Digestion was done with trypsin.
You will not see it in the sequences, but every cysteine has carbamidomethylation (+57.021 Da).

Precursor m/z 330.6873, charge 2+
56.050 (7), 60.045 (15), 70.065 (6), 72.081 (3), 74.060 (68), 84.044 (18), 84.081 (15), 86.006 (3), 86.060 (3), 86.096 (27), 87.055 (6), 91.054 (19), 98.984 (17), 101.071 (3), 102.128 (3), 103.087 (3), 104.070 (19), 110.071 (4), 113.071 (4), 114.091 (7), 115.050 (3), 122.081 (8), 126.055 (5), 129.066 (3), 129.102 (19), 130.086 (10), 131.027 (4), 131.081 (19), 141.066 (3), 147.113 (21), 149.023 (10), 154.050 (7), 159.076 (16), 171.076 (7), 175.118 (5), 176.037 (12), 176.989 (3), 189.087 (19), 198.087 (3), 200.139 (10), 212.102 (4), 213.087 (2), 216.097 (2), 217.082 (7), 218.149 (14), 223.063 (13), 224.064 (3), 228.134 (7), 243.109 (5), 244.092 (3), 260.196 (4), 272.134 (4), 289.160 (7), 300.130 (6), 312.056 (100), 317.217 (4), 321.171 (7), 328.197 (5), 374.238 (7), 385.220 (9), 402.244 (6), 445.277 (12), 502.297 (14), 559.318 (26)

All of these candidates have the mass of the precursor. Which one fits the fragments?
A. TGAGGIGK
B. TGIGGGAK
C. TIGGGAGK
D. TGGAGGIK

D, that is, TGGAGGIK. The b and y ion matches total 6 for A, 5 for B, 2 for C and 9 for D.

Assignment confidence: near certain
Fragment matches:
| m/z | ion |
|---|---|
| 74.06 | a1 |
| 84.08 | Imm-K-NH3 |
| 86.10 | Imm-L/I |
| 129.10 | y1-H2O |
| 130.09 | y1-NH3 |
| 131.08 | a2 |
| 141.07 | b2-H2O |
| 147.11 | y1 |
| 159.08 | b2 |
| 198.09 | b3-H2O |
| 216.10 | b3 |
| 228.13 | internal GGI |
| 243.11 | internal GGAG |
| 260.20 | y2 |
| 317.22 | y3 |
| 374.24 | y4 |
| 445.28 | y5 |
| 502.30 | y6 |
| 559.32 | y7 |